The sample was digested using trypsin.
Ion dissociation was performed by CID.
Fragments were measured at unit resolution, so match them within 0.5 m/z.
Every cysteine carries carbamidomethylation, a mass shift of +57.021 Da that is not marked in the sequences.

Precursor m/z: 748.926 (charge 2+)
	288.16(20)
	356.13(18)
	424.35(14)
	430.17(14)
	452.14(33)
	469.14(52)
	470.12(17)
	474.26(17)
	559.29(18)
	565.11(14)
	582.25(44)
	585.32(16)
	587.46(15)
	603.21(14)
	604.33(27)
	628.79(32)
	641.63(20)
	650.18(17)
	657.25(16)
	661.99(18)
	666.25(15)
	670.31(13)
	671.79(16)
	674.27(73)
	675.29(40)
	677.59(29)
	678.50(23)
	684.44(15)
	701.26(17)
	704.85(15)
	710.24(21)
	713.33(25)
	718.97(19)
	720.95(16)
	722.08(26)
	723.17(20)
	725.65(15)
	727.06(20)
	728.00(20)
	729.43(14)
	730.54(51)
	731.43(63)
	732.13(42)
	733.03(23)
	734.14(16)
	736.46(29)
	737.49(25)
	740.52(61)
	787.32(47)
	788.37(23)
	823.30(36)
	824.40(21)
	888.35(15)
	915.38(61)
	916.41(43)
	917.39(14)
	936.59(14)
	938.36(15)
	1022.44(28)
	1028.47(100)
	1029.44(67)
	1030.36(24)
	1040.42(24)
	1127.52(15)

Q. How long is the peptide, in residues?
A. It has 14 residues.

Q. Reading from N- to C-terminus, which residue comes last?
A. Arginine [R].

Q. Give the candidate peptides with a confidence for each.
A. AAINVIQIDEAALR
Posterior probability: 99%
Next best: none

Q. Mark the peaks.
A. 1028.47 -> y9; 674.27 -> y6; 1029.44 -> y9 iso1; 915.38 -> y8; 469.14 -> b5; 787.32 -> y7; 582.25 -> b6; 916.41 -> y8 iso1; 675.29 -> y6 iso1; 823.30 -> b8; 452.14 -> b5-NH3; 713.33 -> y13 2+; 788.37 -> y7 iso1; 710.24 -> b7; 824.40 -> b8 iso1; 288.16 -> y2; 559.29 -> y5; 470.12 -> b5 iso1; 657.25 -> y6-NH3; 1127.52 -> y10; 938.36 -> b9; 430.17 -> y4

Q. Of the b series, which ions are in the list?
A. b5, b6, b7, b8 and b9.

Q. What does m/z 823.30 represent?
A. The annotation at m/z 823.30 is b8, which stands for the first 8 residues (AAINVIQI), charge 1+.

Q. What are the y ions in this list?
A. y2, y4, y5, y6, y7, y8, y9, y10 and y13.

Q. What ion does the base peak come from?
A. The ion y9 gives the peak at m/z 1028.47; it corresponds to the last 9 residues (IQIDEAALR), charge 1+.